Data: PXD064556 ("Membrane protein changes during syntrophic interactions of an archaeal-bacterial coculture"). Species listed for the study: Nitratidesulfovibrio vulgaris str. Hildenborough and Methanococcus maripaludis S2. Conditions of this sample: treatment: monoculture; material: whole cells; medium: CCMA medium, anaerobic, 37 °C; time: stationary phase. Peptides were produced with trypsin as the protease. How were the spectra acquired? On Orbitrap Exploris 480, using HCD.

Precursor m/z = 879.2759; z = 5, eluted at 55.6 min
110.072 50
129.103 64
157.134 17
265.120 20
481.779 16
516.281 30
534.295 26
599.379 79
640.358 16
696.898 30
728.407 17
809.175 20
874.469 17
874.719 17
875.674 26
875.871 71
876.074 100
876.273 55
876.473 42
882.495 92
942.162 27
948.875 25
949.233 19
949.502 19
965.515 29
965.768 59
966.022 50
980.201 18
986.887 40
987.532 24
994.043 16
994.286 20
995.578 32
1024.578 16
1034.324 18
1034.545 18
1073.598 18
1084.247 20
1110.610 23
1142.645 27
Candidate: EYKLPVIHYAQLLGMAMGMTPKEVALDLHFIPADPLLEK - strong
PTMs: none
Elemental formula: C204H323N47O54S3
Calculated monoisotopic mass: 4391.3136 Da
Precursor mass error: +6.7 ppm
Cleavages seen: 10 of 38
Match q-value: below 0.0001
Neutral mass: 4391.343 Da
Ion assignments: 876.074 = precursor-NH3 5+ isotope, 882.495 = y8, 599.379 = y5, 875.871 = precursor-NH3 5+, 129.103 = y1-H2O, 876.273 = precursor-NH3 5+ 2nd isotope, 110.072 = immonium H, 876.473 = precursor-NH3 5+ 3rd isotope, 995.578 = y9, 696.898 = y12 2+, 516.281 = b4-H2O, 1142.645 = y10, 942.162 = y26 3+, 875.674 = precursor-H2O 5+, 534.295 = b4, 265.120 = a2, 1084.247 = b29 3+, 728.407 = b12 2+, 640.358 = y11 2+, 1024.578 = y18 2+, 481.779 = b8-H2O 2+